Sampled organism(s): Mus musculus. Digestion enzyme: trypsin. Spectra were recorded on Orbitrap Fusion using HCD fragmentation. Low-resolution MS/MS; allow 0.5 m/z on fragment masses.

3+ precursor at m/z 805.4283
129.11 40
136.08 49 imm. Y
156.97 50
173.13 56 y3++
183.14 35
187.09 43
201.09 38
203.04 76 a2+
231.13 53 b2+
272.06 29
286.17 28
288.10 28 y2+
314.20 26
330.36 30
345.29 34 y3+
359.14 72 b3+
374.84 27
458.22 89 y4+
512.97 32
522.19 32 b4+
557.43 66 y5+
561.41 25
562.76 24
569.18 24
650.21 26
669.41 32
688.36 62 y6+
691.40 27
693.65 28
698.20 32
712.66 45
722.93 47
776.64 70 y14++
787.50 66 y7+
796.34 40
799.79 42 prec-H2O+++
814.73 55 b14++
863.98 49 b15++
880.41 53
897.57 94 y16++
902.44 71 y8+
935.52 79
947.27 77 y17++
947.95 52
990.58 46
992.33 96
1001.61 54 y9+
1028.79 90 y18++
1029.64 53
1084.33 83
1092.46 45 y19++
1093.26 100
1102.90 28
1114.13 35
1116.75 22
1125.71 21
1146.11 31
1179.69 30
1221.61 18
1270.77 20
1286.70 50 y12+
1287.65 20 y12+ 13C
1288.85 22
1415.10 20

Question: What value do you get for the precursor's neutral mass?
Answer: That works out to 2413.263 Da: (m/z − 1.00728) × 3.

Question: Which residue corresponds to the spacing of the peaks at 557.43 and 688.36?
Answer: A difference of 130.93 is observed; it matches methionine (M), residue mass 131.04.

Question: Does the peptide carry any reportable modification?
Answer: No modifications to list.

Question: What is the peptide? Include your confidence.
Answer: TEQYVELHKGEVVDVMVIGRL
Posterior probability: 0.99

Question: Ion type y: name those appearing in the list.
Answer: y2, y3, y4, y5, y6, y7, y8, y9, y12, y14, y16, y17, y18 and y19.